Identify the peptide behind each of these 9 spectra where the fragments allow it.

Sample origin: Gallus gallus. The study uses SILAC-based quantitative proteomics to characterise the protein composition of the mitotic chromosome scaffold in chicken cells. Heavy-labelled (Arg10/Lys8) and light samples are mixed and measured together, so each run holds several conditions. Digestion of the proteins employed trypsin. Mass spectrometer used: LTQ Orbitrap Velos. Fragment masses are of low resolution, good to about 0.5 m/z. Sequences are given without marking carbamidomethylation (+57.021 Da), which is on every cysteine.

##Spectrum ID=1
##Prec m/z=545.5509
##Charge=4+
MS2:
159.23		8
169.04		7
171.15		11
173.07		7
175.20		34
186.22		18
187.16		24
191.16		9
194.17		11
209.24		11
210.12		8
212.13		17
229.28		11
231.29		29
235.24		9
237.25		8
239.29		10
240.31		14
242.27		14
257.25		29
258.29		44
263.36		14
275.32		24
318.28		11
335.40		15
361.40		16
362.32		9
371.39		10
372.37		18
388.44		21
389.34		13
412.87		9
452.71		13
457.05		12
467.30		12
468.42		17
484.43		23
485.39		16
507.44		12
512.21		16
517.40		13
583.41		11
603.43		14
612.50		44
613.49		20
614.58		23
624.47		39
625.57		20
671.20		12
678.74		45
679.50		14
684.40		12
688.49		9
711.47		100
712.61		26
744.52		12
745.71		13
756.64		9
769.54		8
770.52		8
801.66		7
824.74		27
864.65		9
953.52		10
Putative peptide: KGQGLKHFAMQELSVHLQK (prob. 99%)
Matched intensity: 47%; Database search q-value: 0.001; Observed mass: 2178.174 Da
Assignments: 275.32 -> y2 | 388.44 -> y3 | 263.36 -> y4 2+ | 624.47 -> y5 | 711.47 -> y6 | 824.74 -> y7 | 412.87 -> y7 2+ | 186.22 -> b2 | 612.50 -> b6 | 257.25 -> y2-H2O | 258.29 -> y2-NH3 | 507.44 -> y4-H2O | 769.54 -> b14-H2O 2+ | 484.43 -> b5 or b9 2+ | 678.74 -> b12 2+ or b18 3+ | 613.49 -> b6 iso1 | 625.57 -> y5 iso1 | 712.61 -> y6 iso1

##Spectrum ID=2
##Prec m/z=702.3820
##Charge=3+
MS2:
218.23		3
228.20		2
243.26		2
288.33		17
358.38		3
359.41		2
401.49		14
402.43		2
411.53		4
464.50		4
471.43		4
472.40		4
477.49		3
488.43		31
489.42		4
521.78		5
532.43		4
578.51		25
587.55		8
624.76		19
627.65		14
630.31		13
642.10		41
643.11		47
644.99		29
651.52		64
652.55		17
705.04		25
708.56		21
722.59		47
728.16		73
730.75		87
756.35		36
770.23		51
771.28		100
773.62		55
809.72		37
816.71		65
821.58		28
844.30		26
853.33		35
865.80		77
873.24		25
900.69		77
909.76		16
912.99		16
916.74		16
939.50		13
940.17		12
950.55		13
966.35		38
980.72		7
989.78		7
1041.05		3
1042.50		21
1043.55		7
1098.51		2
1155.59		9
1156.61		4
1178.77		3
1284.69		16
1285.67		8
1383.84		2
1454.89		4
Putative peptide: VQMLDNLLDIEVAYSLLR (prob. 99%)
Matched intensity: 50%; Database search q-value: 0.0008; Observed mass: 2104.124 Da
Assignments: 288.33 -> y2 | 401.49 -> y3 | 488.43 -> y4 | 651.52 -> y5 | 722.59 -> y6 | 821.58 -> y7 | 411.53 -> y7 2+ | 950.55 -> y8 | 532.43 -> y9 2+ | 1178.77 -> y10 | 939.50 -> y16 2+ | 228.20 -> b2 | 472.40 -> b4 | 587.55 -> b5 | 1042.50 -> b9 | 521.78 -> b9 2+ | 1155.59 -> b10 | 578.51 -> b10 2+ | 1284.69 -> b11 | 643.11 -> b11 2+ | 1383.84 -> b12 | 1454.89 -> b13 | 728.16 -> b13 2+ | 809.72 -> b14 2+ | 853.33 -> b15 2+ | 909.76 -> b16 2+ | 966.35 -> b17 2+ | 471.43 -> y4-NH3 | 844.30 -> b15-H2O 2+ | 900.69 -> b16-H2O 2+ | 402.43 -> y3 iso1 | 489.42 -> y4 iso1 | 652.55 -> y5 iso1 | 1043.55 -> b9 iso1 | 1156.61 -> b10 iso1 | 1285.67 -> b11 iso1

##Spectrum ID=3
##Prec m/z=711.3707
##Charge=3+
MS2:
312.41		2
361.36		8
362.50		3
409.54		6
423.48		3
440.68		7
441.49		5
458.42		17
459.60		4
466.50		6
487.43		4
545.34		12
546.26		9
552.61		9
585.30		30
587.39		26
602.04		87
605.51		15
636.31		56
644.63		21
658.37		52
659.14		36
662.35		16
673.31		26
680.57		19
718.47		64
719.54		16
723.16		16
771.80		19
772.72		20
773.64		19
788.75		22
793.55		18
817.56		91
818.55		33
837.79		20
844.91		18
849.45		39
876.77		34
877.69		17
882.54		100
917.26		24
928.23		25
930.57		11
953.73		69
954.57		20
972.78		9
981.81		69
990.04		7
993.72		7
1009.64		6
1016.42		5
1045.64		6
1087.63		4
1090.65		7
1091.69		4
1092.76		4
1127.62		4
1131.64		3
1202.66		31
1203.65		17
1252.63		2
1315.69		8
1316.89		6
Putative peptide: AVEEQMVATKDIVMEPTIK (prob. 99%)
Matched intensity: 51%; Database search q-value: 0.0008; Observed mass: 2131.090 Da
Assignments: 361.36 -> y3 | 458.42 -> y4 | 587.39 -> y5 | 718.47 -> y6 | 817.56 -> y7 | 409.54 -> y7 2+ | 930.57 -> y8 | 1045.64 -> y9 | 673.31 -> y12 2+ | 723.16 -> y13 2+ | 788.75 -> y14 2+ | 917.26 -> y16 2+ | 981.81 -> y17 2+ | 1087.63 -> b10 | 1202.66 -> b11 | 602.04 -> b11 2+ | 1315.69 -> b12 | 658.37 -> b12 2+ | 837.79 -> b15 2+ | 993.72 -> b18 2+ | 972.78 -> y17-H2O 2+ | 928.23 -> b17-H2O 2+ | 459.60 -> y4 iso1 | 719.54 -> y6 iso1 | 818.55 -> y7 iso1 | 1203.65 -> b11 iso1 | 1316.89 -> b12 iso1

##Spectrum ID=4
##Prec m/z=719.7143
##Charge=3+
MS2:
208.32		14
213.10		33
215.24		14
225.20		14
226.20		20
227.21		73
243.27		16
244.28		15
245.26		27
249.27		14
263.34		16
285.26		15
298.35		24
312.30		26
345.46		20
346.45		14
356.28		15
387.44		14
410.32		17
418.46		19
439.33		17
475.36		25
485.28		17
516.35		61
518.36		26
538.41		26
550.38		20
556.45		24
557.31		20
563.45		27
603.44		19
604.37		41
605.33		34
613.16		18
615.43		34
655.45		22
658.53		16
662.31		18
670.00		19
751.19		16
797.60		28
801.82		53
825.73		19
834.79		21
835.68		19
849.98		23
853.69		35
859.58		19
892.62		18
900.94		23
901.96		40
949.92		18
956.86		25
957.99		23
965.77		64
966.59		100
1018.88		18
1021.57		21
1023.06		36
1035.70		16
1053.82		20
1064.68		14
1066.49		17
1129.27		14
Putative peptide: LLETVEDEELKENVEVIR (prob. 90%)
Matched intensity: 28%; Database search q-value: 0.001; Observed mass: 2156.121 Da
Assignments: 387.44 -> y3 | 516.35 -> y4 | 615.43 -> y5 | 550.38 -> y9 2+ | 801.82 -> y13 2+ | 901.96 -> y15 2+ | 965.77 -> y16 2+ | 227.21 -> b2 | 356.28 -> b3 | 556.45 -> b5 | 439.33 -> b4-H2O | 538.41 -> b5-H2O

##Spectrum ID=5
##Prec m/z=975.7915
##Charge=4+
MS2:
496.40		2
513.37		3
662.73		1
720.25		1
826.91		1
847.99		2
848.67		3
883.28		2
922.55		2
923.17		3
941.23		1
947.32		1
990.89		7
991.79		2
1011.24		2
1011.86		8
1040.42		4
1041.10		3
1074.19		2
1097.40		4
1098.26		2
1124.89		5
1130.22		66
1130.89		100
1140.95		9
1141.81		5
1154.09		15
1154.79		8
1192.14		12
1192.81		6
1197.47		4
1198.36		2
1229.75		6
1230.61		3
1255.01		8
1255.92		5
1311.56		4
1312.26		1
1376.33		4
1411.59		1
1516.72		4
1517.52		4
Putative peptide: TLLNAPATSPLAEIDISNVSELLVDLTRPSGLRPQAK (prob. 90%)
Matched intensity: 44%; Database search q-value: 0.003; Observed mass: 3899.137 Da
Assignments: 990.89 -> y18 2+ | 1097.40 -> y20 2+ | 1140.95 -> y21 2+ | 1197.47 -> y22 2+ | 1255.01 -> y23 2+ | 1311.56 -> y24 2+ | 1516.72 -> y28 2+ | 1074.19 -> y30 3+ | 1130.22 -> y32 3+ | 1154.09 -> y33 3+ | 1192.14 -> y34 3+ | 513.37 -> b5 | 1192.81 -> y11-H2O

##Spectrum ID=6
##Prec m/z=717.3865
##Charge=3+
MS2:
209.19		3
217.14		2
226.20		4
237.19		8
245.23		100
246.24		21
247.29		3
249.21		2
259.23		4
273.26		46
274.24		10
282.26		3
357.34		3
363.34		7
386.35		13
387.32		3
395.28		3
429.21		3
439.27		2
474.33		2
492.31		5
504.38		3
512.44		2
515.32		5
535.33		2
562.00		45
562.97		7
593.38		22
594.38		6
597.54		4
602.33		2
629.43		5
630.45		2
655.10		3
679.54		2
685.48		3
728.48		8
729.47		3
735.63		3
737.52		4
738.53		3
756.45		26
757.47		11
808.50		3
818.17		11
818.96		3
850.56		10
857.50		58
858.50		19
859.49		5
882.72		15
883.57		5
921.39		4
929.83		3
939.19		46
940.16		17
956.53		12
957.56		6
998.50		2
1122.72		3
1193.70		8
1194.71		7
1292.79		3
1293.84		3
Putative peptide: unidentified
Observed mass: 2149.138 Da

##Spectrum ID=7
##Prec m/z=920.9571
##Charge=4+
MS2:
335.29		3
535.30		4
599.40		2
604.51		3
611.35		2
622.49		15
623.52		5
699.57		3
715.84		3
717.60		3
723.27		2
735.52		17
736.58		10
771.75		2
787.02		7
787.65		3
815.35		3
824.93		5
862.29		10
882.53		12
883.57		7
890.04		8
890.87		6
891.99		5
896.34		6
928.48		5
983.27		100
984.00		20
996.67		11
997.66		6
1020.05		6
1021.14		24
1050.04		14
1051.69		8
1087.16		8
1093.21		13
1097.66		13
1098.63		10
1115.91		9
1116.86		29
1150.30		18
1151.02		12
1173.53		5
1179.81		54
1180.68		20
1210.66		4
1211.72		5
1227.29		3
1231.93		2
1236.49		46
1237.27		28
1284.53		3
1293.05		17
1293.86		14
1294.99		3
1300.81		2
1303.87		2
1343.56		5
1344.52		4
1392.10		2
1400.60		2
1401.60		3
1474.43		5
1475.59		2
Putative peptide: KIEDITDLEGWEELQDGEKELITNFISEATSK (prob. 99%)
Matched intensity: 54%; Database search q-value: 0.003; Observed mass: 3679.799 Da
Assignments: 335.29 -> y3 | 535.30 -> y5 | 622.49 -> y6 | 735.52 -> y7 | 882.53 -> y8 | 996.67 -> y9 | 1097.66 -> y10 | 1210.66 -> y11 | 599.40 -> b5 | 1300.81 -> b11 | 1179.81 -> b20 2+ | 1236.49 -> b21 2+ | 1293.05 -> b22 2+ | 862.29 -> b22 3+ | 983.27 -> b25 3+ | 1150.30 -> b30 3+ | 1303.87 -> y23-H2O 2+ | 1227.29 -> b21-H2O 2+ | 623.52 -> y6 iso1 | 736.58 -> y7 iso1 | 883.57 -> y8 iso1 | 997.66 -> y9 iso1 | 1098.63 -> y10 iso1

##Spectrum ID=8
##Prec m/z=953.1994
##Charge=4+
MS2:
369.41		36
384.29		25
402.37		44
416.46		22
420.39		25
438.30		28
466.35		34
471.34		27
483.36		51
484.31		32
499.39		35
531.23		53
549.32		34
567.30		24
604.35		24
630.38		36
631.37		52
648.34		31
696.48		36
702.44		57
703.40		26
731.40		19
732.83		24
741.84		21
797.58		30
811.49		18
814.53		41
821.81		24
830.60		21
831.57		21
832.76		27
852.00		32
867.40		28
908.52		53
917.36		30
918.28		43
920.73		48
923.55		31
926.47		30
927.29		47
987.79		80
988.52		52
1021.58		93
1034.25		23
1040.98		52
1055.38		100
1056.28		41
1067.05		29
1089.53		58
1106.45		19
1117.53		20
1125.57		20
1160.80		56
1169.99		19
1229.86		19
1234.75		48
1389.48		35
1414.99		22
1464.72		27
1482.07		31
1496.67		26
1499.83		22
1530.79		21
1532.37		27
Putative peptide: FSVSQVTTPSPIVEEQNAGMKDMNMEEKNADQVR (prob. 90%)
Matched intensity: 27%; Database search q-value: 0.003; Observed mass: 3808.768 Da
Assignments: 402.37 -> y3 | 702.44 -> y6 | 830.60 -> y7 | 1464.72 -> y12 | 732.83 -> y12 2+ | 1040.98 -> y18 2+ | 1169.99 -> y20 2+ | 926.47 -> y24 3+ | 987.79 -> y26 3+ | 1021.58 -> y27 3+ | 549.32 -> b5 | 648.34 -> b6 | 384.29 -> y3-H2O | 630.38 -> b6-H2O | 731.40 -> b7-H2O or y19-H2O 3+ | 703.40 -> y6 iso1

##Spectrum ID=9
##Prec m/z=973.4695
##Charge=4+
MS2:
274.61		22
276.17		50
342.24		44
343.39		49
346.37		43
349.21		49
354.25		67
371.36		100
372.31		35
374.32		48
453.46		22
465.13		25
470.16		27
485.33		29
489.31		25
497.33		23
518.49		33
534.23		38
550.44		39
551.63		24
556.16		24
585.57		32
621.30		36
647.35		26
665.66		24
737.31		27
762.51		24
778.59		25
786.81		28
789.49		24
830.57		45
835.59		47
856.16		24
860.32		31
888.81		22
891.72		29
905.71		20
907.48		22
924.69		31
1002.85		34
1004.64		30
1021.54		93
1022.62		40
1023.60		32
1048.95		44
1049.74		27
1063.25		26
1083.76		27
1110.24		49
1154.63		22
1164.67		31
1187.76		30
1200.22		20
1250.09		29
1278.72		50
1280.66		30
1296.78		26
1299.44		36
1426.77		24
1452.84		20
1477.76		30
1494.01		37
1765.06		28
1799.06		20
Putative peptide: CPIYSTLADFQFTQWDAESHEESVSALLDKFKK (prob. 90%)
Matched intensity: 35%; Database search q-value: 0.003; Observed mass: 3889.849 Da
Assignments: 550.44 -> y4 | 665.66 -> y5 | 778.59 -> y6 | 891.72 -> y7 | 1494.01 -> y13 | 1110.24 -> y19 2+ | 371.36 -> b3 | 534.23 -> b4 | 621.30 -> b5 | 835.59 -> b7 | 1021.54 -> b9 | 1296.78 -> b11 | 647.35 -> y5-H2O | 1278.72 -> b11-H2O | 343.39 -> a3 | 1426.77 -> b12-NH3 or y24-H2O 2+ | 372.31 -> b3 iso1 | 1022.62 -> b9 iso1